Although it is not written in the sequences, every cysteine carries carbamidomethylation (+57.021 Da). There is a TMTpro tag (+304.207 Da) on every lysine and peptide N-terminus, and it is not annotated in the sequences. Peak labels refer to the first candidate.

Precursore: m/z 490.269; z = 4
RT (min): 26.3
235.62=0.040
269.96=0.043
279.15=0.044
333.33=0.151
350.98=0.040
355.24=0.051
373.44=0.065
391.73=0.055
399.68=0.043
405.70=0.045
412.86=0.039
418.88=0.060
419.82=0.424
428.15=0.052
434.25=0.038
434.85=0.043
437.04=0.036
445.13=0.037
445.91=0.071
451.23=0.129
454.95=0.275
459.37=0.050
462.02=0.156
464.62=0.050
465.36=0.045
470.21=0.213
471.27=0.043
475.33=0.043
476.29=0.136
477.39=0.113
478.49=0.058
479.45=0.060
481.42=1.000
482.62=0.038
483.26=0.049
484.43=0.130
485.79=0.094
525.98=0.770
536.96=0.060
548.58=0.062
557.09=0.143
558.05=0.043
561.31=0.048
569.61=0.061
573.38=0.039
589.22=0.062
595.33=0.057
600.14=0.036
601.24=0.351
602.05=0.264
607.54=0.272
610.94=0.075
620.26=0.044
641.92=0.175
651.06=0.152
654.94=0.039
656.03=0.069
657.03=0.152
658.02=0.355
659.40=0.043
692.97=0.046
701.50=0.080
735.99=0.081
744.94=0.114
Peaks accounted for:
470.21: y4
557.09: y5
658.02: y6
454.95: y8 2+
419.82: b2 2+
525.98: b4 2+
607.54: b5 2+
651.06: b6 2+
701.50: b7 2+
744.94: b8 2+
641.92: b6-H2O 2+
735.99: b8-H2O 2+
485.79: precursor-H2O 4+
471.27: y4 M+1
558.05: y5 M+1
Call: TKPDYSTSHSAR
Certainty: near certain, 99%
Could also be: n/a
Modifications: only the fixed ones; Molecular formula: C72[13C]14H138N20[15N]4O27; Taxon: Homo sapiens; Order not shown by the fragments: T1-K2, P3-D4, H9-R12

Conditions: Source species: Homo sapiens. The study asks how extracellular matrix remodelling in heart failure changes the RNA-binding protein hnRNPC, its localisation to the sarcomeric Z-disk, and alternative splicing. The proteomics part uses hnRNPC immunoprecipitation and TMT-labelled quantitative proteomics. The enzyme used for digestion was trypsin. MS instrument: Orbitrap Fusion Lumos | fragmentation: CID. Fragment m/z values are accurate only to about 0.5.